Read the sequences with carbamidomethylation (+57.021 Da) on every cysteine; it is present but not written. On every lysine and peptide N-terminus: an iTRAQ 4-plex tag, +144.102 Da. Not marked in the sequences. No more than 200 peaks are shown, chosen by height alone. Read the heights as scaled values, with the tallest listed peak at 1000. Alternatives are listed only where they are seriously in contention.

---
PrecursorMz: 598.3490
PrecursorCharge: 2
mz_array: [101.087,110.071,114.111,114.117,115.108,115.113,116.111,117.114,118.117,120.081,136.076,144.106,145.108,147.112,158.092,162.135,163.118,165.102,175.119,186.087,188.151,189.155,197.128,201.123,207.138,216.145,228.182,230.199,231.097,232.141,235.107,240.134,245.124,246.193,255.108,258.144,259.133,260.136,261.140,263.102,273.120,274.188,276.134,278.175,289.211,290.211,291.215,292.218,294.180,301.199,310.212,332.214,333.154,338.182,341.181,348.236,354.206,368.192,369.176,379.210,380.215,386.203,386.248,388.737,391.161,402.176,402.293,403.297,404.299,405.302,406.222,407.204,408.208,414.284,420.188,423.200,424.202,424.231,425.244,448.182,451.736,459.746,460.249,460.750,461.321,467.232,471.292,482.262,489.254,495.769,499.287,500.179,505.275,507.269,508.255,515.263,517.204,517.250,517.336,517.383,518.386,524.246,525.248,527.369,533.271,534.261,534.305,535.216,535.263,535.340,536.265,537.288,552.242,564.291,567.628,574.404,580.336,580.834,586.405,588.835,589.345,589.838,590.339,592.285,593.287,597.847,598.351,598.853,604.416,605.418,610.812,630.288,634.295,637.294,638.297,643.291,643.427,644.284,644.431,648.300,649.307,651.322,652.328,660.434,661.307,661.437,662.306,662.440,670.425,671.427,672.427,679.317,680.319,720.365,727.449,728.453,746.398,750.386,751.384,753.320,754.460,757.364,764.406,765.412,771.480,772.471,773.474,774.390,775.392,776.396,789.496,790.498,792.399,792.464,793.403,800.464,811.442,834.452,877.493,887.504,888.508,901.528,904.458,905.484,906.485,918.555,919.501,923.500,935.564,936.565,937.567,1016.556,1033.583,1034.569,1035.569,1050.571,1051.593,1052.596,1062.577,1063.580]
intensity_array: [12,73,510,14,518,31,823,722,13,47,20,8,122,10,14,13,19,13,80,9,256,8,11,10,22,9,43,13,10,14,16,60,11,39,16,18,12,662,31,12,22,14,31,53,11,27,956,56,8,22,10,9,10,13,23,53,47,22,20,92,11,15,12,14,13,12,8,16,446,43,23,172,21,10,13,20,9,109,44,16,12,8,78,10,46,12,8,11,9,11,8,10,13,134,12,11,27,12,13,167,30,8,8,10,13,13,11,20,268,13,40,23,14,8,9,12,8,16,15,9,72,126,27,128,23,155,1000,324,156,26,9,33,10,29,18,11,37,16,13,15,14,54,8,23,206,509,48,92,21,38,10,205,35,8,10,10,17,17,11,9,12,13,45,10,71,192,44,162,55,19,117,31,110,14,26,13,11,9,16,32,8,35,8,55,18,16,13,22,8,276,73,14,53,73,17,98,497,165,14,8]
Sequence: DFQGSLIK
Confidence in the match: 0.99
Mods: only the fixed ones; Molecular formula: C49[13C]6H90N12[15N]2O15; Cleavages seen: 7 of 7; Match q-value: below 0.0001; Precursor neutral mass: 1194.683 Da; Stretches of unproven order: none
Peaks accounted for:
291.215,y1
404.299,y2
517.383,y3
604.416,y4
661.437,y5
789.496,y6
936.565,y7
260.136,b1
407.204,b2
535.263,b3
592.285,b4
679.317,b5
792.399,b6
905.484,b7
274.188,y1-NH3
586.405,y4-H2O
643.427,y5-H2O
771.480,y6-H2O
772.471,y6-NH3
386.248,y6-H2O^2
918.555,y7-H2O
517.250,b3-H2O
661.307,b5-H2O
774.390,b6-H2O
232.141,a1
379.210,a2
507.269,a3
564.291,a4
651.322,a5
764.406,a6
877.493,a7
589.345,parent-H2O^2
589.838,parent-NH3^2
598.351,parent^2
158.092,int(QG-CO)
186.087,int(QG)
201.123,int(SL)
240.134,int(GSL-H2O)
255.108,int(QGS-H2O)
258.144,int(GSL)
273.120,int(QGS)
276.134,int(FQ)
333.154,int(FQG)
386.203,int(QGSL)
420.188,int(FQGS)
120.081,imm(F)
145.108,whole tag
114.111,reporter ion
114.117,reporter ion
115.108,reporter ion
115.113,reporter ion
116.111,reporter ion
117.114,reporter ion
118.117,reporter ion iso1
261.140,b1 iso1
292.218,y1 iso1
380.215,a2 iso1
405.302,y2 iso1
408.208,b2 iso1
518.386,y3 iso1
536.265,b3 iso1
590.339,parent-NH3^2 iso1
593.287,b4 iso1
598.853,parent^2 iso1
605.418,y4 iso1
644.431,y5-H2O iso1
652.328,a5 iso1
662.306,b5-H2O iso1
662.440,y5 iso1
680.319,b5 iso1
765.412,a6 iso1
773.474,y6-NH3 iso1
775.392,b6-H2O iso1
776.396,b6-H2O iso2
790.498,y6 iso1
793.403,b6 iso1
906.485,b7 iso1
937.567,y7 iso1

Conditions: Sampled organism(s): Mus musculus. Sample details: material: sperm; itraq mix: Cmtm4 knockout and wild type. Digestion: trypsin. What were the spectra measured on? Q Exactive.